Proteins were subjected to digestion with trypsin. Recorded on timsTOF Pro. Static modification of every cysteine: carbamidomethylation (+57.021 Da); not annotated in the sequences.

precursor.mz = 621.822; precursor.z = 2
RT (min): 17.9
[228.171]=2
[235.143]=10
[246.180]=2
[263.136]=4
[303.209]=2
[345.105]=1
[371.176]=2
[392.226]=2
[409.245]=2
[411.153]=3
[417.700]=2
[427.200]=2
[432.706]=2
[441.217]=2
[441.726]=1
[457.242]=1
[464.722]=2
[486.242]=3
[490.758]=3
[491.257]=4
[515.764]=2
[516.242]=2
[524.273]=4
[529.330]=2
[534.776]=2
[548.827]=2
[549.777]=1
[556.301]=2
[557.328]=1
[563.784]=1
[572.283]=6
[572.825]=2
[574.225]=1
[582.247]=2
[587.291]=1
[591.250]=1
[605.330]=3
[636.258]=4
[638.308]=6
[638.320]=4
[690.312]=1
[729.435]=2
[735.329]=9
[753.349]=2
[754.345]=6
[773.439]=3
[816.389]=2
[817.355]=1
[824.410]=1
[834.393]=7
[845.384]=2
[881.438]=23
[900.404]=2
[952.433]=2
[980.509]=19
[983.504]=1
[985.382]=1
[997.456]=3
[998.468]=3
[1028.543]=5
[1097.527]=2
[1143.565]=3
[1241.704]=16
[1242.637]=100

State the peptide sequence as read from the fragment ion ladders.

In neutral form, the 2+ precursor at m/z 621.822 has a mass of 1241.629 Da.

In the y series, reading runs from the C-terminus and begins at water plus a proton (19.018):
y2 246.180: +227.162 = a mass that would fit K + V
y3 409.245: +163.065 = Y
y4 524.273: +115.028 = D
y5 638.320: +114.047 = N
y6 753.349: +115.029 = D
y7 881.438: +128.089 = K
y8 980.509: +99.071 = V
y9 1143.565: +163.056 = Y
Beyond the last y ion, up to the whole peptide (MH+): 99.07 = V

b series, N-terminal end first, starting from the mass of a proton (1.007):
b2 263.136: +262.129 = a mass that would fit V + Y
b ion 605.330: +342.194 = a mass that would fit R + W
b ion 834.393: +229.063 = a mass that would fit D + N
b ion 997.456: +163.063 = Y
Whole peptide (MH+, less water) minus the last b ion: 227.17 = a mass that would fit K + V

Sequence with mass gaps: VYVKDNDY{227.162}.

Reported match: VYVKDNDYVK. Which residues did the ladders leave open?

The gap of 227.162 is VK, calculated 227.163.
Its calculated mass is 1241.629 Da, and the precursor gives 1241.629.

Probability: 0.99
Peak assignments:
- 228.171: y2-H2O
- 235.143: a2
- 246.180: y2
- 263.136: b2
- 345.105: internal-DND
- 409.245: y3
- 417.700: b7(2+)
- 432.706: y7-NH3(2+)
- 441.217: y7(2+)
- 457.242: internal-VKDN
- 490.758: y8(2+)
- 491.257: y8(2+)+i
- 524.273: y4
- 563.784: y9-NH3(2+)
- 572.283: y9(2+)
- 605.330: b5
- 638.320: y5
- 735.329: y6-H2O
- 753.349: y6
- 816.389: b7-H2O
- 834.393: b7
- 881.438: y7
- 980.509: y8
- 997.456: b8
- 998.468: b8+i
- 1143.565: y9
- 1242.637: p